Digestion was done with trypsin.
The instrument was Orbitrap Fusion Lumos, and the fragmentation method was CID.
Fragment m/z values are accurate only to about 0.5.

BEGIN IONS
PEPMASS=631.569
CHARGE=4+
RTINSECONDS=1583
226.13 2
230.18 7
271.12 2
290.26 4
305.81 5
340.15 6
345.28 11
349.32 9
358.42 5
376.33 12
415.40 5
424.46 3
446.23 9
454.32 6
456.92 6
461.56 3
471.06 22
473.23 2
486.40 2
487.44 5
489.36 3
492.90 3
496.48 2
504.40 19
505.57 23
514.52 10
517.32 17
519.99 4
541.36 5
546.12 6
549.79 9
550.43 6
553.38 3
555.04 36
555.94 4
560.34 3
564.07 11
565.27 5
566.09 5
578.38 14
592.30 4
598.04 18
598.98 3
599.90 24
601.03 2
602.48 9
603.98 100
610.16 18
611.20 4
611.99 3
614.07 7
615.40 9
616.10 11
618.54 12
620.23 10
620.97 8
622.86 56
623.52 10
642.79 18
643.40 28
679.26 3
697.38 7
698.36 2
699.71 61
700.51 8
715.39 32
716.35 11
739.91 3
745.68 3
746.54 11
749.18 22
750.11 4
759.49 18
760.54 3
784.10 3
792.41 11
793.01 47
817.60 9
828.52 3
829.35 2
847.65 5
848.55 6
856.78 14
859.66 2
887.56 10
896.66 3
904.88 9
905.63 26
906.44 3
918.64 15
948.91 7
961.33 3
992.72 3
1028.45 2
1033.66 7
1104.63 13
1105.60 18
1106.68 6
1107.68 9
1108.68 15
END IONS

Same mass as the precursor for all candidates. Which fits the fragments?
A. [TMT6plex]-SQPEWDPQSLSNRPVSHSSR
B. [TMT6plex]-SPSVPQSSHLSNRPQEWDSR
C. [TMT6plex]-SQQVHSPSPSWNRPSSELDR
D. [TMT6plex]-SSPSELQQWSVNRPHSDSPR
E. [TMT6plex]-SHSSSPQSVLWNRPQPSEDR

The peptide is [TMT6plex]-SHSSSPQSVLWNRPQPSEDR (E). Compare the matched b and y ions: 9 for A, 6 for B, 5 for C, 6 for D and 28 for E.

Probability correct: 99%
Identified fragments: y2 290.26, y7 828.52, y9^2 549.79, y10^2 642.79, y11^2 699.71, y12^2 749.18, y13^2 792.41, y14^2 856.78, y15^2 904.88, y15^3 603.98, b2 454.32, b3 541.36, b5 715.39, b7^2 471.06, b8^2 514.52, b9^2 564.07, b10^2 620.23, b5-H2O 697.38, b18-H2O^2 or b9-H2O 1108.68, b5-H2O+i 698.36, b5+i 716.35